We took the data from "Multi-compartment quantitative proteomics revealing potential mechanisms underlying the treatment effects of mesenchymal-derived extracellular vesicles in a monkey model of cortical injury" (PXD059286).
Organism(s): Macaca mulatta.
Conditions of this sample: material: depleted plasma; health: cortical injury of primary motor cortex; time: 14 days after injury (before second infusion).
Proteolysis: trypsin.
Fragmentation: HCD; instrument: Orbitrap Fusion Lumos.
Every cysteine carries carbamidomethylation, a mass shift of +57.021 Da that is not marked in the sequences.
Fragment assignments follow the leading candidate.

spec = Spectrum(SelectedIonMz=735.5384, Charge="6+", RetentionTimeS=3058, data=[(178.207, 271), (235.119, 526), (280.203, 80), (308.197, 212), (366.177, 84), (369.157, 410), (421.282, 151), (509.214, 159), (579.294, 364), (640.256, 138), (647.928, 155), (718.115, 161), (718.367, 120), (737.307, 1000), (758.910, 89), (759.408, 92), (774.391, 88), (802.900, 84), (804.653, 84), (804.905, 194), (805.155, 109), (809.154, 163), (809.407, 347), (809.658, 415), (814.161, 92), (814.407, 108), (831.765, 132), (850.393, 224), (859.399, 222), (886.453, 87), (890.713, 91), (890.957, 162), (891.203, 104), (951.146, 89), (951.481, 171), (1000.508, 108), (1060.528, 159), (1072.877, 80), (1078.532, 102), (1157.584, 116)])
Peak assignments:
y4: 509.214
y5: 640.256
y6: 737.307
y6²⁺: 369.157
y7: 850.393
y9: 1060.528
y10: 1157.584
y10²⁺: 579.294
b2: 235.119
b15²⁺: 859.399
internal PPL: 308.197
internal DHL: 366.177
internal PPLL: 421.282
ID: HPHEPHEHGRPPPPDKRDHLHGPPLPQGTPPLLPMSCSR, 0.60